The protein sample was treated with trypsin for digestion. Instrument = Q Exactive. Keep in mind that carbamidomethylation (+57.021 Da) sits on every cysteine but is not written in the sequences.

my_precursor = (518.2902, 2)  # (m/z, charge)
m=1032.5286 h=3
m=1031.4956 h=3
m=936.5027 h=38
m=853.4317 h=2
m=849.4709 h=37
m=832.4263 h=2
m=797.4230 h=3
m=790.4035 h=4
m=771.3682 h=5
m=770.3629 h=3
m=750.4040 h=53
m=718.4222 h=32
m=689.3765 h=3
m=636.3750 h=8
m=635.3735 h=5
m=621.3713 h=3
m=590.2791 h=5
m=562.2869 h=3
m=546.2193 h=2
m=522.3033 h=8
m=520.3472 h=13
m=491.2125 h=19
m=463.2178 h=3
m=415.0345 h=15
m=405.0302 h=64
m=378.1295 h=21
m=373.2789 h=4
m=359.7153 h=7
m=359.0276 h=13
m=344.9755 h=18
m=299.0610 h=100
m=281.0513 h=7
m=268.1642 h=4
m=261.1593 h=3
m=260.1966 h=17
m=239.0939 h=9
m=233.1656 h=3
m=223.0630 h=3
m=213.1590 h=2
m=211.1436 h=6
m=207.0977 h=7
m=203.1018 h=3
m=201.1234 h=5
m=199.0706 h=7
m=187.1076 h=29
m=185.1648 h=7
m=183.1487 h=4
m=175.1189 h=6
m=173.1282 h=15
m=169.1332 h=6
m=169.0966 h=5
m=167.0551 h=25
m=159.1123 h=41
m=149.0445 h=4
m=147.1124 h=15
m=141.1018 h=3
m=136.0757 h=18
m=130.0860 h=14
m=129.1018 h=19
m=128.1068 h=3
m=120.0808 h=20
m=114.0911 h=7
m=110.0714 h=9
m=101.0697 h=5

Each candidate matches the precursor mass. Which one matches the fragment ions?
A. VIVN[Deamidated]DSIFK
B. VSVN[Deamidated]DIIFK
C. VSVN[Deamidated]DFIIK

C
b and y ions with a match: 3 for A, 7 for B and 9 for C.

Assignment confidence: firm, 99%
Peak annotations:
y6: 750.40
a2: 159.11
y8: 936.50
y7: 849.47
b2: 187.11
int(N[Deamidated]DF): 378.13
immonium F: 120.08
int(N[Deamidated]DFI): 491.21
y1-H2O: 129.10
y2: 260.20
y1: 147.11
y1-NH3: 130.09
y4: 520.35
b2-H2O: 169.10
y5: 635.37
y3: 373.28
b3-H2O: 268.16